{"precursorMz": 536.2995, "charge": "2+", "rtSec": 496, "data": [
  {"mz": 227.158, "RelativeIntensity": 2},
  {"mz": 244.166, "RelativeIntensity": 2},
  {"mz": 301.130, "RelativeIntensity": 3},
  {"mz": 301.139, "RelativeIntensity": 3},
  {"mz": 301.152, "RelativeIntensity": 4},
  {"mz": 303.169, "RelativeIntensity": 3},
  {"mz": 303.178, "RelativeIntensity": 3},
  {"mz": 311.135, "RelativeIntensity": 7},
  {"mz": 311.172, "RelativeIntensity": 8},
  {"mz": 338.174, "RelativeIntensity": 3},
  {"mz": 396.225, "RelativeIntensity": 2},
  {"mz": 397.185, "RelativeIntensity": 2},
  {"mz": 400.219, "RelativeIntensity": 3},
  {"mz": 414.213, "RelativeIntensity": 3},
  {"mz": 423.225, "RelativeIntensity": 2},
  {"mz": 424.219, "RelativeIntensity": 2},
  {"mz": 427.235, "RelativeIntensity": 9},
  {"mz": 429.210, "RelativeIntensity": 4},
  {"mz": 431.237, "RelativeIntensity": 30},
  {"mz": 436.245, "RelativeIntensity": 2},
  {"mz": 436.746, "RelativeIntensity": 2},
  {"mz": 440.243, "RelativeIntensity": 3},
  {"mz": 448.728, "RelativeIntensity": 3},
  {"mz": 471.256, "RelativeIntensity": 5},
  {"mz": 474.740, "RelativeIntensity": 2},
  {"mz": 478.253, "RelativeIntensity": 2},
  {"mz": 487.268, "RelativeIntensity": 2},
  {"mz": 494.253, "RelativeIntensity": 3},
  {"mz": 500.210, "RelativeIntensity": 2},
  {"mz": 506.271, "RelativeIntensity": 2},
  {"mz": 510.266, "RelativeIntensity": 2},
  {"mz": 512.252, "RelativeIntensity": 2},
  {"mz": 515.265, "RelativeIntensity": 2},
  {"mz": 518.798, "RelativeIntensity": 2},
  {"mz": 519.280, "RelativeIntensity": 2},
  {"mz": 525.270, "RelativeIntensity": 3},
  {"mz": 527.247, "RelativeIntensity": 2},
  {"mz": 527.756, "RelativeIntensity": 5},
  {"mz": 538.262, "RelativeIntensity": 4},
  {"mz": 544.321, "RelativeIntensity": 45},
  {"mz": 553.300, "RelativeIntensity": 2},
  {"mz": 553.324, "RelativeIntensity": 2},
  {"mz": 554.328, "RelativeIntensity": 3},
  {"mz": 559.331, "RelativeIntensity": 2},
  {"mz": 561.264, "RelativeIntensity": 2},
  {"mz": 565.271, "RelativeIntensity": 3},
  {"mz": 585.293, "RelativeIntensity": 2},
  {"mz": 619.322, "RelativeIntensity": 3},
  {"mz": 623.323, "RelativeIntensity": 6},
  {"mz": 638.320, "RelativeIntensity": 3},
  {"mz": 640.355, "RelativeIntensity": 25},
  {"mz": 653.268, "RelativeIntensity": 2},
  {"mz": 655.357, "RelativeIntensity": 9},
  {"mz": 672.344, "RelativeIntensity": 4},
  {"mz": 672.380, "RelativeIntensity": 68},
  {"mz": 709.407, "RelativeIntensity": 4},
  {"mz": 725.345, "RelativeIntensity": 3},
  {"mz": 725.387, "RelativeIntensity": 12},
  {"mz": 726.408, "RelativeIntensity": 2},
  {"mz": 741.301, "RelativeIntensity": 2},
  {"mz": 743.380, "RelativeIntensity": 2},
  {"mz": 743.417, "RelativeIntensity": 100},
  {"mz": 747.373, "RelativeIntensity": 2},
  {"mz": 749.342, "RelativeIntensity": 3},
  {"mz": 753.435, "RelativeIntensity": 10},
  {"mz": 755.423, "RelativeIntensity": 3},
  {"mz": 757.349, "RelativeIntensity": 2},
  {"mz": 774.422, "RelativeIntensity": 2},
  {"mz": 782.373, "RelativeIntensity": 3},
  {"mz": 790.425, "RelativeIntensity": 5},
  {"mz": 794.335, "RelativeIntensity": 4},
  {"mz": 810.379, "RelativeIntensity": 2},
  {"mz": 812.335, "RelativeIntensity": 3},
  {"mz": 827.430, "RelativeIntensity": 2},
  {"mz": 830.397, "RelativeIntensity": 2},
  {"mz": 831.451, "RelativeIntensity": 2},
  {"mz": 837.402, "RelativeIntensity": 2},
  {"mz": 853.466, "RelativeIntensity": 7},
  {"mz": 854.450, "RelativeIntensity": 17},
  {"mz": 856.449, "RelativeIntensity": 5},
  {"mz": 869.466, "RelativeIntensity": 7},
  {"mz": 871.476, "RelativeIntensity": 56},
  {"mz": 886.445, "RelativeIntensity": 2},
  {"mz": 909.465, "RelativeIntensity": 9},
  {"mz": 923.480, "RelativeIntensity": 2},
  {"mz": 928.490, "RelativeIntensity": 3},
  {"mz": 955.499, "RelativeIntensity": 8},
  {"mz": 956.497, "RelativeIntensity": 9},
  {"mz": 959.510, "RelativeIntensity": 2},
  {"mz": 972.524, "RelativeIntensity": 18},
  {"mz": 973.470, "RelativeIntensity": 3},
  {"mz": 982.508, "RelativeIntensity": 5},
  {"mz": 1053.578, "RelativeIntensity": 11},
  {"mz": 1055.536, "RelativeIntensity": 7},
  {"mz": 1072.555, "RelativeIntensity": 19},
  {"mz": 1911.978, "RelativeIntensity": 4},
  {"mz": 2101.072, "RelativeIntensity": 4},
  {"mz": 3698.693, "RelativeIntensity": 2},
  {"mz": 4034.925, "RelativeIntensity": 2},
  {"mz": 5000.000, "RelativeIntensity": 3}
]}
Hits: {"VTQAQIQQR": "99%"}
PTMs: none | Mass error: +1.1 ppm | Share of listed intensity explained: 55% | Cleavages seen: 7 of 8 | Precursor neutral mass: 1070.584 Da | Residues whose order the peaks leave open: Q8-R9
Fragment annotation: [(301.15, "TQA internal"), (303.18, "y2"), (311.17, "b3-H2O"), (400.22, "b4"), (414.21, "y3-NH3"), (429.21, "TQAQ internal"), (431.24, "y3"), (436.25, "y7++"), (436.75, "y7++ M+1"), (478.25, "y8-NH3++"), (510.27, "b5-H2O"), (544.32, "y4"), (655.36, "y5-NH3"), (672.38, "y5"), (743.42, "y6"), (854.45, "y7-NH3"), (871.48, "y7"), (955.50, "y8-NH3"), (956.50, "y8-NH3 M+1"), (972.52, "y8")]

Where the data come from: Material from Adineta vaga was analysed. The sample: material: whole animal soluble protein extract. Digestion enzyme: trypsin. Instrument for these spectra: timsTOF Pro.